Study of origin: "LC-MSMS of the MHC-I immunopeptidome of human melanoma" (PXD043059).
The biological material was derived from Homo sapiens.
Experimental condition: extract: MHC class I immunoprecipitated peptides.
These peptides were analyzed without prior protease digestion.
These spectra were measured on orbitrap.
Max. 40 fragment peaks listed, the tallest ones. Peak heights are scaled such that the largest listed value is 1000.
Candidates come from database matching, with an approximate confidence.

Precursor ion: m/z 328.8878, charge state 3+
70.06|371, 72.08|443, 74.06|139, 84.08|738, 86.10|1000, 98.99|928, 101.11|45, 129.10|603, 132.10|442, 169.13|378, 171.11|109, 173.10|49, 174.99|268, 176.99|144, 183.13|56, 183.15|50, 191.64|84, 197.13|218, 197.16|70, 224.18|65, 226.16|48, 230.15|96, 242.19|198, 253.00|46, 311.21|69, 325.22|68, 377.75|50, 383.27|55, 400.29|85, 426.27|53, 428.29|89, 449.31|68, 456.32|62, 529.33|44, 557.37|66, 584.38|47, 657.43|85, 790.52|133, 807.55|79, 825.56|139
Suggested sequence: KLSVTKPVL - 99%
Calculated monoisotopic mass: 983.6379 Da; Share of listed intensity explained: 53%; Cleavages seen: 6 of 8; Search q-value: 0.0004; From protein: Cyclic AMP-dependent transcription factor ATF-6 alpha (ATF6, P18850); Protein positions: 285-293
Fragment matches: 132.10 [y1] | 456.32 [y4] | 557.37 [y5] | 242.19 [b2] | 428.29 [b4] | 529.33 [b5] | 657.43 [b6] | 377.75 [b7^2] | 224.18 [b2-H2O] | 311.21 [b3-H2O] | 101.11 [a1] | 400.29 [a4] | 325.22 [internal KPV] | 426.27 [internal VTKP] | 70.06 [P immonium] | 72.08 [V immonium] | 74.06 [T immonium] | 84.08 [K-NH3 immonium] | 86.10 [L/I immonium]